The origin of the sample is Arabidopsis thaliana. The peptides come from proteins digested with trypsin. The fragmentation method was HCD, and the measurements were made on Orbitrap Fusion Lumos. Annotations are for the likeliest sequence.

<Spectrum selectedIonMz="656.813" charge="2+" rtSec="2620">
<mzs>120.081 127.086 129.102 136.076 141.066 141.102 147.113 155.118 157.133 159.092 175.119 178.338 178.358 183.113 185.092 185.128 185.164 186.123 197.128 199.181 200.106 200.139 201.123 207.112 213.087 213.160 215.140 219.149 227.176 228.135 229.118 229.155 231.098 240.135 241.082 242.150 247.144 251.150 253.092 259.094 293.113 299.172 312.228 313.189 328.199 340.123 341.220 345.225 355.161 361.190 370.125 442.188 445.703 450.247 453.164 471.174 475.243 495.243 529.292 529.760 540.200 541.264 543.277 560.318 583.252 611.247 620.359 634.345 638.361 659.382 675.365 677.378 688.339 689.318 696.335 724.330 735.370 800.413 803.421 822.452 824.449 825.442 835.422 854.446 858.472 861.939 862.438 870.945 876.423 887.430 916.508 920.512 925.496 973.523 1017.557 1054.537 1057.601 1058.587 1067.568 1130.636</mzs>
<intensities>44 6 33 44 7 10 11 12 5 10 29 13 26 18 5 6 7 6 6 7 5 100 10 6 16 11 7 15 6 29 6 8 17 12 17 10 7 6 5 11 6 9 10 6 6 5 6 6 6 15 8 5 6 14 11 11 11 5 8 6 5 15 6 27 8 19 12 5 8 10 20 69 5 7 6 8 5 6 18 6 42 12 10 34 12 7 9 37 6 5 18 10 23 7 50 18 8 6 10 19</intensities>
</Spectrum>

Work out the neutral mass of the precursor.
M = (m/z − 1.00728) × 2 = 1311.611 Da.

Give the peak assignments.
175.119 (y1); 450.247 (y4); 620.359 (y6); 677.378 (y7); 824.449 (y8); 925.496 (y9); 1054.537 (y10); 259.094 (b2); 241.082 (b2-H2O); 370.125 (b3-H2O); 471.174 (b4-H2O); 231.098 (a2); 228.135 (int(GGL)); 242.150 (int(LGA)); 299.172 (int(GLGA)); 120.081 (Imm-F)

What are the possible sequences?
* EEETFGGLGAFR | 99%

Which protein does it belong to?
ATP-dependent zinc metalloprotease FTSH 4, mitochondrial (FTSH4, O80983), residues 137 to 148 (not unique: other genes encoding it, 2).